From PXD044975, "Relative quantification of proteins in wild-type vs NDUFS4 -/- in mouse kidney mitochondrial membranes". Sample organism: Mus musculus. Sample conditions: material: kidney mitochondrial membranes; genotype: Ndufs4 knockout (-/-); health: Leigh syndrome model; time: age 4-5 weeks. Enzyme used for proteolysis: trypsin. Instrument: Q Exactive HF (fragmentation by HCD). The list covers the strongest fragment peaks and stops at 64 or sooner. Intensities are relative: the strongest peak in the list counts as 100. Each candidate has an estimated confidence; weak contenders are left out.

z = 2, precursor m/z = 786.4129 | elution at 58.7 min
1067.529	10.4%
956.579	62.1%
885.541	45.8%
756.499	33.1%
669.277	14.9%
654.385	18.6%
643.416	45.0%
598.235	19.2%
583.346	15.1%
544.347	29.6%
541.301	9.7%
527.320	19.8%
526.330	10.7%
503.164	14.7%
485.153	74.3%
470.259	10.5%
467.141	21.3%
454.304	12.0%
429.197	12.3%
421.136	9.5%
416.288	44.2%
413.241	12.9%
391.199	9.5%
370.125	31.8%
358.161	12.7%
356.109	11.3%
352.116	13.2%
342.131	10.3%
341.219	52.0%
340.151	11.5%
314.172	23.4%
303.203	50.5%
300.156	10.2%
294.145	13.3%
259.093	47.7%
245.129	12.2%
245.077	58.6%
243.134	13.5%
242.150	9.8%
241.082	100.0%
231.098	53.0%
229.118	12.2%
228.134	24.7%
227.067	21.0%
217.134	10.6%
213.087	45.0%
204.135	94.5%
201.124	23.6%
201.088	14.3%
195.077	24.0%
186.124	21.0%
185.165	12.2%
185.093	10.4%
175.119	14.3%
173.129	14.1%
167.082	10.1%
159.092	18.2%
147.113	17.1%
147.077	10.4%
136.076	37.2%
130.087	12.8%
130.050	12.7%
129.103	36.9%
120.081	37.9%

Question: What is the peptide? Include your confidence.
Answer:
  EEEDLAEIVQLVGK	confident, 99%

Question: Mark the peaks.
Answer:
147.113: y1 +K
204.135: y2 +G
303.203: y3 +V
416.288: y4 +L
544.347: y5 +Q
643.416: y6 +V
756.499: y7 +I
885.541: y8 +E
956.579: y9 +A
259.093: b2 +EE
503.164: b4 +ED
129.103: y1-H2O
130.087: y1-NH3
186.124: y2-H2O
527.320: y5-NH3
526.330: y10-H2O^2+
241.082: b2-H2O
370.125: b3-H2O
485.153: b4-H2O
598.235: b5-H2O
669.277: b6-H2O
231.098: a2
201.088: int AE
201.124: int DL-CO
227.067: int ED-H2O
228.134: int VQ
229.118: int DL
242.150: int QL
243.134: int EI
245.077: int ED
300.156: int DLA
314.172: int LAE
340.151: int EDL-H2O
341.219: int IVQ
358.161: int EDL
413.241: int AEIV
429.197: int EDLA
454.304: int IVQL
470.259: int EIVQ

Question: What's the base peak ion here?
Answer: At m/z 241.082 the ion is b2-H2O, which denotes the first 2 residues (EE), charge 1+ after loss of water.

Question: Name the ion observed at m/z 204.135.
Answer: m/z: 204.135 | Ion: y2 | Description: the last 2 residues (GK), charge 1+